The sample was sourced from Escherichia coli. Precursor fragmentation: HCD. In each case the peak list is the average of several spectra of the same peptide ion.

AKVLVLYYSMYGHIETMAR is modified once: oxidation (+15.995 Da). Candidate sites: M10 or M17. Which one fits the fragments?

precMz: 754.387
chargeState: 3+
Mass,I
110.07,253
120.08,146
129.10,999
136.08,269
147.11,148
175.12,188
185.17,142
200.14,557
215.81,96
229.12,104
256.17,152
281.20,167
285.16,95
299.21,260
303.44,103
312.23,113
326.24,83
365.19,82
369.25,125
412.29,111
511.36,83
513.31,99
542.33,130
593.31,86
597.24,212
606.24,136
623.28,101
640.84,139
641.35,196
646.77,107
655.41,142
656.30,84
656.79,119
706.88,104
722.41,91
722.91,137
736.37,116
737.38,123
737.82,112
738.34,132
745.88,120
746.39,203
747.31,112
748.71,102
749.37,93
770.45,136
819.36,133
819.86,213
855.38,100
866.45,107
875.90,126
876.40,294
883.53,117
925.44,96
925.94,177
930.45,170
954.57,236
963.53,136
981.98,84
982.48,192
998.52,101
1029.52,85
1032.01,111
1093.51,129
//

M17 is the modified position, so the peptide reads AKVLVLYYSMYGHIETM(+15.99)AR. Checked against y_6 at 736.37, y_8 at 930.45 and y_9 at 1093.51: M17 fits, no fit for M10.

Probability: 99%
Labelled peaks: immonium H = 110.07, immonium Y = 136.08, y_1 = 175.12, b_2 = 200.14, b_3-18 = 281.20, b_3 = 299.21, int. VLV = 312.23, int. LVL = 326.24, b_4 = 412.29, b_5 = 511.36, y_5 = 623.28, y_11^2+ = 656.30, y_11^2+ M+1 = 656.79, y_6 = 736.37, y_12^2+ = 737.82, y_12^2+ M+1 = 738.34, prec-17^3+ = 748.71, y_13^2+ = 819.36, y_13^2+ M+1 = 819.86, y_8-64 = 866.45, y_14^2+ = 875.90, y_15^2+ = 925.44, y_15^2+ M+1 = 925.94, y_8 = 930.45, y_16^2+ = 981.98, y_16^2+ M+1 = 982.48, y_9-64 = 1029.52, y_9 = 1093.51